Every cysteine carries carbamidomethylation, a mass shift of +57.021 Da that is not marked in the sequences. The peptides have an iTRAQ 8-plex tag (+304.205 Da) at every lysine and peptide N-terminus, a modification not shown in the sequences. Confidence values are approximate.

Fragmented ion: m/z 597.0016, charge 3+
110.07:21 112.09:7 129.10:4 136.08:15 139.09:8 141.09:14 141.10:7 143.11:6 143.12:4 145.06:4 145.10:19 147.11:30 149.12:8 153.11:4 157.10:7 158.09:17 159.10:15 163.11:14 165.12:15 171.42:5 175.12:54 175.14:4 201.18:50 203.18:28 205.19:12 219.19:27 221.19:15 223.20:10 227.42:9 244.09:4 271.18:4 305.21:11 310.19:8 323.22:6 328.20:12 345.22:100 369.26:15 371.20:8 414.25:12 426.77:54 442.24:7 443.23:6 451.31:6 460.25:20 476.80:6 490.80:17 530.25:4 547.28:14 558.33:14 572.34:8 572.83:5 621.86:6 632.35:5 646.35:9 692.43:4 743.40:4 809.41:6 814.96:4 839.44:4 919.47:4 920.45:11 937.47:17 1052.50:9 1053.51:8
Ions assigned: 112.09 -> Imm-R-17, 136.08 -> Imm-Y, 158.09 -> y(1)-17, 175.12 -> y(1), 244.09 -> int(DQ), 271.18 -> y(2)-17, 328.20 -> y(3)-17, 345.22 -> y(3), 369.26 -> b(1)^2, 426.77 -> b(2)^2, 442.24 -> y(4)-18, 443.23 -> y(4)-17, 460.25 -> y(4), 490.80 -> b(3)^2, 530.25 -> y(5)-17, 547.28 -> y(5), 572.34 -> b(4)^2, 621.86 -> b(5)^2, 646.35 -> y(6), 809.41 -> y(7), 919.47 -> y(8)-18, 920.45 -> y(8)-17, 937.47 -> y(8), 1052.50 -> y(9)
Hits:
* KDQYVSN[Deamidated]GLR, probability 99%
Mods: deamidation on N7
Theoretical neutral mass: 1787.9991 Da
Precursor mass error: -9.0 ppm
Share of listed intensity explained: 49%
Cleavages seen: 8 of 9
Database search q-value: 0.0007
Precursor neutral mass: 1787.983 Da

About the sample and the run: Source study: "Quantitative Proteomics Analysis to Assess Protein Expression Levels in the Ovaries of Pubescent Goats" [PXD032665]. Derived from Capra hircus. Sample details: strain: Anhui white goat; material: ovary; itraq mix: prepubertal and pubertal ovaries. The protease used was trypsin. The instrument was Q Exactive HF.